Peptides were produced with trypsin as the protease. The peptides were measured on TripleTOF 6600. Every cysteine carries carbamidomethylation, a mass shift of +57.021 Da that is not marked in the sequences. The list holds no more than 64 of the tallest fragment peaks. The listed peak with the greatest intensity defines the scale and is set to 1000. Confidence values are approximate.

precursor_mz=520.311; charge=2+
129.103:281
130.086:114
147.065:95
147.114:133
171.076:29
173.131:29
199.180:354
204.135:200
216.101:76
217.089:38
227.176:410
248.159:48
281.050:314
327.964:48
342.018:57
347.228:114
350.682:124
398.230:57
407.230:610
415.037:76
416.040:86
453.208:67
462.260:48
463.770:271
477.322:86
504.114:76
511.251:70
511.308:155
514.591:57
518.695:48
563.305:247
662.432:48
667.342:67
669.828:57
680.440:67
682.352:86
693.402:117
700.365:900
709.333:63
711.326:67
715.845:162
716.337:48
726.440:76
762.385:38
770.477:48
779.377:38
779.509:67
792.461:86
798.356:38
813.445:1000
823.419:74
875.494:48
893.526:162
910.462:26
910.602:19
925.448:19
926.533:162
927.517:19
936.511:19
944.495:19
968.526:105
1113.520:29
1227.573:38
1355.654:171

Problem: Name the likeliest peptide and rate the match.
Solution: {"ILIHTDVTK": "firm, 99%"}

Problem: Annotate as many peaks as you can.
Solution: 147.114 y1 | 248.159 y2 | 347.228 y3 | 462.260 y4 | 563.305 y5 | 700.365 y6 | 350.682 y6^2+ | 813.445 y7 | 407.230 y7^2+ | 926.533 y8 | 463.770 y8^2+ | 227.176 b2 | 477.322 b4 | 693.402 b6 | 792.461 b7 | 893.526 b8 | 129.103 y1-18 | 130.086 y1-17 | 682.352 y6-18 | 875.494 b8-18 | 199.180 a2 | 511.308 precursor-18^2+ | 453.208 int HTDV

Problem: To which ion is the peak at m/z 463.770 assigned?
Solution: What appears at m/z 463.770 is y8^2+, namely the last 8 residues (LIHTDVTK), charge 2+.

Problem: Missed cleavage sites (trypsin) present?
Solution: No missed cleavages.